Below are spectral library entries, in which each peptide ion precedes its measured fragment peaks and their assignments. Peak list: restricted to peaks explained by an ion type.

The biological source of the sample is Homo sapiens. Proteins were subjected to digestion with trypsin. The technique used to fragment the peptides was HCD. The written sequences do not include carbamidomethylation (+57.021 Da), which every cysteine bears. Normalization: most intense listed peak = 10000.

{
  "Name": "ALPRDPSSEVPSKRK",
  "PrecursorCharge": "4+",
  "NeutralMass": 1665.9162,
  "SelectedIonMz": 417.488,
  "ions": [[129.10, 1055, "y1-18"], [147.11, 268, "y1"], [157.13, 5708, "a2"], [185.13, 1431, "b2"], [217.08, 223, "internal-SE"], [308.20, 4529, "y5^2"], [357.74, 1866, "y6^2"], [369.19, 1174, "internal-PRD"], [371.46, 369, "y13^4"], [372.21, 233, "y10^3"], [431.31, 311, "y3"], [465.77, 413, "y8^2"], [494.94, 10000, "y13^3"], [518.35, 1016, "y4"], [557.82, 448, "y10^2"], [597.39, 249, "y5-18"], [598.37, 345, "y5-17"], [615.40, 6875, "y5"], [640.31, 394, "internal-PRDPSS"], [714.47, 323, "y6"]]
}
Certainty: 99%

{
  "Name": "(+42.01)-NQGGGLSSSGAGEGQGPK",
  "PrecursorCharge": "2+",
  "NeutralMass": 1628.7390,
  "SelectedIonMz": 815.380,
  "ions": [[129.07, 699, "a1"], [129.10, 4964, "y1-18"], [147.11, 658, "y1"], [244.17, 694, "y2"], [267.11, 3727, "b2-18"], [268.09, 887, "b2-17"], [283.14, 719, "internal-QGP"], [285.12, 2125, "b2"], [301.19, 2061, "y3"], [342.14, 792, "b3"], [399.16, 842, "b4"], [438.17, 929, "b5-18"], [439.16, 2249, "b5-17"], [456.18, 3488, "b5"], [486.27, 2970, "y5"], [569.26, 882, "b6"], [638.28, 2205, "b7-18"], [672.33, 2698, "y7"], [743.36, 891, "y8"], [800.39, 3070, "y9"], [887.42, 3896, "y10"], [1061.48, 10000, "y12"], [1174.56, 1755, "y13"], [1231.59, 2027, "y14"], [1288.60, 2042, "y15"], [1345.64, 6665, "y16"]]
}
Certainty: 99%